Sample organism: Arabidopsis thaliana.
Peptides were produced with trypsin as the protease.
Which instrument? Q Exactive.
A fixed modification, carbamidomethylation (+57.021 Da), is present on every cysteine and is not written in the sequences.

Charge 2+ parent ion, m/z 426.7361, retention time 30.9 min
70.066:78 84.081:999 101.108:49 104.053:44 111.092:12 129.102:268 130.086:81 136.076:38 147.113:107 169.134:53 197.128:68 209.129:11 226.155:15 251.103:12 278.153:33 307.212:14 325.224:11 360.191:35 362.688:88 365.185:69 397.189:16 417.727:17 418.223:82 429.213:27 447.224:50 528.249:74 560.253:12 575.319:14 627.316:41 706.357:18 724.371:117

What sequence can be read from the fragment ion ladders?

For precursor m/z 426.7361 and charge 2+: neutral mass 851.458 Da.

y-ion ladder, read starting at the C-terminus, from H2O plus a proton (19.018):
y1 147.113: +128.095 = K
y2 278.153: +131.040 = M
y3 365.185: +87.032 = S
y4 528.249: +163.064 = Y
y5 627.316: +99.067 = V
y6 724.371: +97.055 = P
What is left from the last y ion to MH+: 128.09 = K

Take a proton (1.007) as the start and read the b series from the N-terminus:
b2 226.155: +225.148 = possibly K + P (order not shown)
b3 325.224: +99.069 = V
b5 575.319: +250.095 = possibly S + Y (order not shown)
b6 706.357: +131.038 = M
MH+ - H2O - last b ion: 128.10 = K

Peptide match KPVYSMK; calc. mass 851.458 Da.

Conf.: 0.99
Marked peaks:
- immonium K-NH3, 84.08
- y1-H2O, 129.10
- y6, 724.37
- y1, 147.11
- y6++, 362.69
- precursor-NH3++, 418.22
- y1-NH3, 130.09
- immonium P, 70.07
- y4, 528.25
- y3, 365.19
- int PVYS, 447.22
- a1, 101.11
- immonium M, 104.05
- y5, 627.32
- immonium Y, 136.08
- int PVY, 360.19
- y2, 278.15
- b6, 706.36
- precursor-H2O++, 417.73
- b2, 226.16
- b5, 575.32
- b3-H2O, 307.21
- b3, 325.22
- b2-NH3, 209.13